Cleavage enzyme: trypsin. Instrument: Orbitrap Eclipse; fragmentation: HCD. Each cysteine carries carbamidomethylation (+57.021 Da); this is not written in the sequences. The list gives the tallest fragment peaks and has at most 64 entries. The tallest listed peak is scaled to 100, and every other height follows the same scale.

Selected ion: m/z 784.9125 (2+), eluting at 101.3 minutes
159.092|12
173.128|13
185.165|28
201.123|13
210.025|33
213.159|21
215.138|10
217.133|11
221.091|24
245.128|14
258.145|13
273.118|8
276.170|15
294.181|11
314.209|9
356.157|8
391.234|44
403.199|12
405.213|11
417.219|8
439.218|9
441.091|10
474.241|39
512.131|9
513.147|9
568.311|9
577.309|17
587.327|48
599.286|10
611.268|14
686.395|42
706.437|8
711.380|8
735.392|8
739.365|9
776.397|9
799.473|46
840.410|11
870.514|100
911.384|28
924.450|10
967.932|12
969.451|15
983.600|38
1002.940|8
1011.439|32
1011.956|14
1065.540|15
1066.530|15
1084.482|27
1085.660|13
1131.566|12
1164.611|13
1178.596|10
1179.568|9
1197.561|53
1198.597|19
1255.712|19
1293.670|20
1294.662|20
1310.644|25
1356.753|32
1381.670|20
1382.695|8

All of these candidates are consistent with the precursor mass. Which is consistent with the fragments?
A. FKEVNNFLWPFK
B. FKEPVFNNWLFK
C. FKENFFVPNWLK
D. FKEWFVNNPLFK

Option A: FKEVNNFLWPFK.

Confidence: very high
Fragment annotation: {"294.181": "y2", "391.234": "y3", "577.309": "y4", "1065.540": "y8", "1164.611": "y9", "1293.670": "y10", "711.380": "y11++", "276.170": "b2", "405.213": "b3", "1178.596": "b9", "776.397": "p-NH3++", "159.092": "immonium W", "1294.662": "y10 isotope"}
Further peaks fit a co-eluting peptide: VLTGNTIALVLGGGGAR/2 at m/z 784.96, with b2 213.159, b3 314.209, y5 417.219, y6 474.241, y7 587.327, y8 686.395, y9 799.473, y10 870.514, y11 983.600, y14 1255.712, y15 1356.753